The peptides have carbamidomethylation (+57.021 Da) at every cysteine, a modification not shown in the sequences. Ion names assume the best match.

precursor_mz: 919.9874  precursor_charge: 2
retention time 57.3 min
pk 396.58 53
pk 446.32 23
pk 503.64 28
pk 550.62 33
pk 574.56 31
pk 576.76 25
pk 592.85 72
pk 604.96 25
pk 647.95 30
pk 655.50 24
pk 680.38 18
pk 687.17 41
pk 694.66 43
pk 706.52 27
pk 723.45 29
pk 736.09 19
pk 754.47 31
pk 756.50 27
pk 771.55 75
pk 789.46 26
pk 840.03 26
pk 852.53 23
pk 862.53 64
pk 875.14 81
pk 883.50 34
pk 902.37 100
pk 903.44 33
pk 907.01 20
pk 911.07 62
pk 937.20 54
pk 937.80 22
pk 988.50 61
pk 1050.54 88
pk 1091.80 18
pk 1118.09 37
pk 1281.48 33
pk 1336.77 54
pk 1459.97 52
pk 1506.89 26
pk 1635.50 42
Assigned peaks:
446.32 → y4
687.17 → y7 +LAG
937.20 → y9 +SY
1050.54 → y10 +L
756.50 → y15++
862.53 → y17++ +IV
789.46 → b8
902.37 → b9 +L
1336.77 → b13
1506.89 → b15 +GL
911.07 → precursor-H2O++
903.44 → b9 isotope
Best candidate: DIVFGEGALSYLAGLEGK
Posterior probability: 99%
Modified residues: none
Mass error: +7.6 ppm
Bonds covered: 8 of 17
Source protein: Iron-containing alcohol dehydrogenase (FXB42_01820, A0A5D0WWM4)
Location: 11-28
Organism: Acetobacterium wieringae
Measured neutral mass: 1837.960 Da
Order not shown by the fragments: I2-V3, F4-A8, S10-Y11, L12-A13, E16-K18

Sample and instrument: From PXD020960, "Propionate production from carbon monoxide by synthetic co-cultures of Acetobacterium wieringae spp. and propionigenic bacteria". The study covers Acetobacterium wieringae and Anaerotignum neopropionicum DSM 3847. Experimental condition: strain: Acetobacterium wieringae strain JM + Anaerotignum neopropionicum DSM 3847; material: cell pellet; treatment: carbon monoxide with 20 mM acetate; medium: basal medium with 1 mM formate, 0.1 g/L yeast extract, 20 mM acetate, CO/N2/CO2 (50:30:20) headspace; time: day 15; extract: SDS lysate, in-gel trypsin digest; fraction: gel slice 2. Peptides were generated by digestion with trypsin. Acquired on LTQ Orbitrap with CID. Fragment masses are of low resolution, good to about 0.5 m/z.